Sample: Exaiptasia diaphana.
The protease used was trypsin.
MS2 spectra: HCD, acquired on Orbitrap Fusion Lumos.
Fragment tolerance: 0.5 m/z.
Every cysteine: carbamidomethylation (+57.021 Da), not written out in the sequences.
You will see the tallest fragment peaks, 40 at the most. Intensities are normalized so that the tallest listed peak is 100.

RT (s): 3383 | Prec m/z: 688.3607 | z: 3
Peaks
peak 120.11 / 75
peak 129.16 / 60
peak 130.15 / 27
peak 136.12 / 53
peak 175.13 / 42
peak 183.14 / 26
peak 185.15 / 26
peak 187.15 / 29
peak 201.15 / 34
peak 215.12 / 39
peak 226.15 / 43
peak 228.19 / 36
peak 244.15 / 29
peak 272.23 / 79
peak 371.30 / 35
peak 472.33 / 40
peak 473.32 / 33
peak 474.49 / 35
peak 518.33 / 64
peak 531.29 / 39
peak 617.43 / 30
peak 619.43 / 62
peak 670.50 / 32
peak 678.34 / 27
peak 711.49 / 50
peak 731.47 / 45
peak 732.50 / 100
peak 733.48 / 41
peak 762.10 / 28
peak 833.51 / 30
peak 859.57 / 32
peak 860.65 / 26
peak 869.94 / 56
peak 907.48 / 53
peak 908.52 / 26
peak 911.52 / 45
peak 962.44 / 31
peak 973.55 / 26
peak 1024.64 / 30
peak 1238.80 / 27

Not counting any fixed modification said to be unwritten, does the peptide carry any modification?
No modification to report.

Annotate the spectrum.
175.13 -> y1 +R | 272.23 -> y2 +P | 371.30 -> y3 +V | 518.33 -> y4 +F | 617.43 -> y5 +V | 731.47 -> y6 +N | 859.57 -> y7 +Q | 973.55 -> y8 +N | 472.33 -> b4 | 619.43 -> b5 +F | 732.50 -> b6 +I | 833.51 -> b7 +T | 962.44 -> b8 +E | 129.16 -> a1 | 120.11 -> imm F | 733.48 -> b6 13C

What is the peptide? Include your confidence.
RLSDFITEQNQNVFVPR
Estimated confidence: almost certain, 99%
Could also be: none in contention

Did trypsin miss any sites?
The missed-cleavage count is 1, with no cut after R1.